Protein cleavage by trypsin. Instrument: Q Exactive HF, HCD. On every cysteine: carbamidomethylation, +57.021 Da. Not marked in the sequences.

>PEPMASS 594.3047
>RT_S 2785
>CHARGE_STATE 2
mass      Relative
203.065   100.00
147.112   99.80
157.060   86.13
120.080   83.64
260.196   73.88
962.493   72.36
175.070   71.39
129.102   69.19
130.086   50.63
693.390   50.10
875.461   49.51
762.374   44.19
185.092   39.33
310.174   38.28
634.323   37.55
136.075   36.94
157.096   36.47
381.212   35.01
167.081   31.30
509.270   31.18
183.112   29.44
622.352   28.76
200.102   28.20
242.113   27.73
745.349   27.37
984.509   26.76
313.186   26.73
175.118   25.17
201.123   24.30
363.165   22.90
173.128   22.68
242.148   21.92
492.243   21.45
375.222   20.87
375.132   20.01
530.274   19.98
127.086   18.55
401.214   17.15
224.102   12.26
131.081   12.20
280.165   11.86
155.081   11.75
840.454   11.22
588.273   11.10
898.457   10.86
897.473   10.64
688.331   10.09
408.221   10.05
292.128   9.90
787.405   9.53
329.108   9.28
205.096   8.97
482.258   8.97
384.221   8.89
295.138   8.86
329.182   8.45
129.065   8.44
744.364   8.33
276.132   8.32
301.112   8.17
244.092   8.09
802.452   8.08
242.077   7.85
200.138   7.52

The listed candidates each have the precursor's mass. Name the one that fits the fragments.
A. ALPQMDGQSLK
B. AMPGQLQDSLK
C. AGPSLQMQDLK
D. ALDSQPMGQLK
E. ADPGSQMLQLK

Answer C: AGPSLQMQDLK. Matched ions (b and y): 2 for A, 2 for B, 9 for C, 3 for D and 2 for E.

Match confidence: high, 99%
Assigned peaks:
129.065 → b2
129.102 → y1-H2O
130.086 → y1-NH3
147.112 → y1
224.102 → int(GPS-H2O)
242.113 → int(GPS)
260.196 → y2
295.138 → b4-H2O
329.182 → int(SLQ)
375.132 → int(MQD)
375.222 → y3
408.221 → b5-H2O
530.274 → y9 2+
634.323 → y5
744.364 → y6-H2O
745.349 → y6-NH3
762.374 → y6
875.461 → y7
962.493 → y8
Probable second peptide in the scan: SDSGFAIQAYK/2 at m/z 593.79, with b2 203.065, y2 310.174, y3 381.212, y4 509.270, y5 622.352, y6 693.390, y7 840.454, y8 897.473, y9 984.509